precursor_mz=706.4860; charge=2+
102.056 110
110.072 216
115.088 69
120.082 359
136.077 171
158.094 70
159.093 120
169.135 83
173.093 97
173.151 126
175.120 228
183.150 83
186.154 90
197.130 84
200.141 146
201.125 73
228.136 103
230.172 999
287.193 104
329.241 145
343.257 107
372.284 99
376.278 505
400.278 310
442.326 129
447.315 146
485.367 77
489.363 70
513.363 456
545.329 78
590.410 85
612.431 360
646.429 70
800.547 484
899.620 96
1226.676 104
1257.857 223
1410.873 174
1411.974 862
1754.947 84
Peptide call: [TMT6plex]-VALLTPVIK[TMT6plex]
Chance of being right: 98%
Mods: a TMT 6/10/11-plex tag on the N-terminus and a TMT 6/10/11-plex tag on K9
Theoretical neutral mass: 1410.9580 Da
Bonds covered: 5 of 8
From protein: 3-methylmercaptopropionyl-CoA dehydrogenase (acaD, Q0KEG1)
Protein's organism: Cupriavidus necator
Annotation: 376.278 is y1; 489.363 is y2; 899.620 is y6; 329.241 is b1; 400.278 is b2; 513.363 is b3; 372.284 is a2; 485.367 is a3; 1411.974 is precursor; 230.172 is cleaved tag

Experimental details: The sample comes from Cupriavidus necator H16. Experimental condition: strain: H16; material: cells. Enzyme used for proteolysis: trypsin. Spectrometer: Q Exactive. Note that fragments of known charge are reported as if singly charged.